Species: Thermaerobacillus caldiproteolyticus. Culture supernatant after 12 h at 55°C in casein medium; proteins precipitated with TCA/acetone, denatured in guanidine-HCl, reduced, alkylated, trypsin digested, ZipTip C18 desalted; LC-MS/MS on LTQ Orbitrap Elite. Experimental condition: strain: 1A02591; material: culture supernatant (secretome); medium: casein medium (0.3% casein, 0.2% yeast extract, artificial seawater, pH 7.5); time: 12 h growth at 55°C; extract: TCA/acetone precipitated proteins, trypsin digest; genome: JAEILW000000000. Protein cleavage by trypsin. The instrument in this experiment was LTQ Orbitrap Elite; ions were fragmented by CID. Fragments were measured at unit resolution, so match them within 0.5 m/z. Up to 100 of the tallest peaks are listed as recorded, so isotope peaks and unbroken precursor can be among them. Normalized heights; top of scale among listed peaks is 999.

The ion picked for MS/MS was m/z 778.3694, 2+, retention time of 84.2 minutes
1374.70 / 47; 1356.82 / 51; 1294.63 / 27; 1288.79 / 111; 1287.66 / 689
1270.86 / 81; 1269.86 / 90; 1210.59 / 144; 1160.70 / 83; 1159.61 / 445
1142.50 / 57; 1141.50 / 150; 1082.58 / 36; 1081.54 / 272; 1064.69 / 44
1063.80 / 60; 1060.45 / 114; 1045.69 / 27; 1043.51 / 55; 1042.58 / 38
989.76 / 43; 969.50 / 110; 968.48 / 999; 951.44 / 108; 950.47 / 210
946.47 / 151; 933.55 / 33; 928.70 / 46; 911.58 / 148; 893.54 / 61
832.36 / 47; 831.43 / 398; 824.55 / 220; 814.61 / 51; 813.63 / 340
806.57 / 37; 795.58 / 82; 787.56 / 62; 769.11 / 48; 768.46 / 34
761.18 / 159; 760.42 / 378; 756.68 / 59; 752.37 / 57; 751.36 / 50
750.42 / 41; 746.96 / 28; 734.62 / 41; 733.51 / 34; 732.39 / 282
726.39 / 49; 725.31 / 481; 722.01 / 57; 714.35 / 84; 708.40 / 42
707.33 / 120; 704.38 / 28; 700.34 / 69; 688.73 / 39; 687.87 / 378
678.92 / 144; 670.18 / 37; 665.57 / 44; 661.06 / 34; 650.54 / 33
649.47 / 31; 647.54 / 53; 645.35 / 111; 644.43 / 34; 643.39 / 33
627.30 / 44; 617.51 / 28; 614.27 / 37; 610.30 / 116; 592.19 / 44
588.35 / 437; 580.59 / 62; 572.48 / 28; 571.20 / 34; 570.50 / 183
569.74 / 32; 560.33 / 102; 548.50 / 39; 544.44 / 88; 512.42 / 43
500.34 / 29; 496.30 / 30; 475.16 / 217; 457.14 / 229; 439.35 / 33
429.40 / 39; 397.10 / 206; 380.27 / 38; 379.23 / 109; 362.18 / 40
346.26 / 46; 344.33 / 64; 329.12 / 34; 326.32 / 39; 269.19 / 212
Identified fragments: y9 at 968.48 | b12 at 1287.66 | y6 at 725.31 | b11 at 1159.61 | b5 at 588.35 | b8 at 831.43 | b7 at 732.39 | y10 at 1081.54 | b4-H2O at 457.14 | y7 at 824.55 | b4 at 475.16 | y2 at 269.19 | y9-H2O at 950.47 | y3 at 397.10 | b9 at 946.47 | b11-H2O at 1141.50 | y8 at 911.58 | y11 at 1210.59 | y6-H2O at 707.33 | y5 at 610.30 | b10 at 1060.45 | b6 at 645.35 | b12 isotope at 1288.79 | y9 isotope at 969.50 | y3-H2O at 379.23 | a5 at 560.33 | b7-H2O at 714.35 | b11 isotope at 1160.70 | b10-NH3 at 1043.51 | y6 isotope at 726.39 | b8 isotope at 832.36 | b13 at 1374.70 | b3 at 346.26 | b6-H2O at 627.30 | b10-H2O at 1042.58 | y10 isotope at 1082.58 | b7 isotope at 733.51 | y4 at 496.30 | a7 at 704.38 | y12-NH3 at 1294.63
Best match: MLTEIGSVDNVQSY
Confidence: 99%
Mods: none
Calculated monoisotopic mass: 1554.7236 Da
Precursor mass error: +0.4 ppm
Intensity explained: 64%
Bond coverage: 11 of 13
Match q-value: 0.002
Source protein: Citrate synthase (HNR31_000537, A0A7V9Z4C9)
Location: 228-241
Protein's organism: Thermaerobacillus caldiproteolyticus
Neutral mass: 1554.724 Da
Termini: one end was not made by the enzyme
Order taken from the database: M1-T3